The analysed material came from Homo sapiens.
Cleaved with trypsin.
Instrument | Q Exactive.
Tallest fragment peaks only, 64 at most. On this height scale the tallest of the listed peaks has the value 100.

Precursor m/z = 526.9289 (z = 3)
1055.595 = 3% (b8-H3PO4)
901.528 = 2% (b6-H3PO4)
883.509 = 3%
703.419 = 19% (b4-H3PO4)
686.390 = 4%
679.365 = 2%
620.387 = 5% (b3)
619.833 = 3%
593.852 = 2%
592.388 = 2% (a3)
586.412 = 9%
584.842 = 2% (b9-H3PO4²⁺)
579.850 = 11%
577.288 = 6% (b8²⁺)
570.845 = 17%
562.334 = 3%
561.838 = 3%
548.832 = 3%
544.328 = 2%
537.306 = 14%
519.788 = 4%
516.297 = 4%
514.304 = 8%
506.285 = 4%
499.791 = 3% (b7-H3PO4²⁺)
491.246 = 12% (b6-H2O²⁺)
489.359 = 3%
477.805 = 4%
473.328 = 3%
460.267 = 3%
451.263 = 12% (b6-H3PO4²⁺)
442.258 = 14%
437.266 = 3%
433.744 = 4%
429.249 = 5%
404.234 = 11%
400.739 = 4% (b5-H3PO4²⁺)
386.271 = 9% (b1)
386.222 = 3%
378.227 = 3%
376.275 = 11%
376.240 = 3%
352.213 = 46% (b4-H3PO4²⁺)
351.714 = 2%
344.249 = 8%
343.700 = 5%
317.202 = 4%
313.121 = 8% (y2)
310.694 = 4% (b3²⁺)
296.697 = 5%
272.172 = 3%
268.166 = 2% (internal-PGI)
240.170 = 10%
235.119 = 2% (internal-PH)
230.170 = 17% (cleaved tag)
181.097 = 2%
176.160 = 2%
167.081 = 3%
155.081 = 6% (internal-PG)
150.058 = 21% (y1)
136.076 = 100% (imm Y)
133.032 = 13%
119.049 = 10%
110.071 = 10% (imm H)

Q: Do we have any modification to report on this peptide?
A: Yes, list a TMT 6/10/11-plex tag on the N-terminus and phosphorylation on T4.

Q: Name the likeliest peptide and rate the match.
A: (+229.16)-RPHT(+79.97)PTPGIYM (0.98)

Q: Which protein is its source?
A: Transformer-2 protein homolog beta (TRA2B, P62995), residues 198 to 208.

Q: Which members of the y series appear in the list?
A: y1 and y2.

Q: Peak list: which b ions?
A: b1, b3 and b8.

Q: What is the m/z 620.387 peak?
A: The peak at m/z 620.387 comes from b3, that is, the first 3 residues (RPH), charge 1+.